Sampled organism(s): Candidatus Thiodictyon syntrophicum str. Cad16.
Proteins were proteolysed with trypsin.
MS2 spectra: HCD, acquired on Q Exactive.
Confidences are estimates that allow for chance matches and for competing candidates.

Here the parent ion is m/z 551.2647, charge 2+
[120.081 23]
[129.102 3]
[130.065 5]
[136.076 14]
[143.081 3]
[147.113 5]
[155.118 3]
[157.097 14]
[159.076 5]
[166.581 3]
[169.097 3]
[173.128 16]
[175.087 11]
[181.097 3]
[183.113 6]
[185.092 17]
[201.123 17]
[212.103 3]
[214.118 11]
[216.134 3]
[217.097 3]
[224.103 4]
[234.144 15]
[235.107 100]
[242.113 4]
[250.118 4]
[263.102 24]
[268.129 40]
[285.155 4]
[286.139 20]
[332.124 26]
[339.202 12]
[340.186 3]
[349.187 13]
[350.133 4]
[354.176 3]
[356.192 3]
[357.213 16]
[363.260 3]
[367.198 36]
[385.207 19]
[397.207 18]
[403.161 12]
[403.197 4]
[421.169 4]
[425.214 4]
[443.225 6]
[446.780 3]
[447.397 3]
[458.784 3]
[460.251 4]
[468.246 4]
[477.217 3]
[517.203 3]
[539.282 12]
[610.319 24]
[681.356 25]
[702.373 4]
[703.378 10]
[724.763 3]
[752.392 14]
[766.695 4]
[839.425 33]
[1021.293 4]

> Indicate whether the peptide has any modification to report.
No, none.

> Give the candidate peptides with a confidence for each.
1. DFSAAAAAYSK, 99%

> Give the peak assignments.
120.081	Imm-F
129.102	y1-H2O
136.076	Imm-Y
143.081	internal AA
147.113	y1
159.076	internal SA
214.118	internal AAA
216.134	y2-H2O
234.144	y2
235.107	a2
263.102	b2
285.155	internal AAAA
332.124	b3-H2O
350.133	b3
397.207	y3
403.161	b4-H2O
421.169	b4
468.246	y4
539.282	y5
610.319	y6
681.356	y7
752.392	y8
839.425	y9

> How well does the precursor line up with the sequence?
The theoretical value, m/z 551.2642, yields a relative error of +0.9 ppm.

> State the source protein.
Uncharacterized protein (THSYN_08175, A0A2K8U5Q7), residues 218 to 228.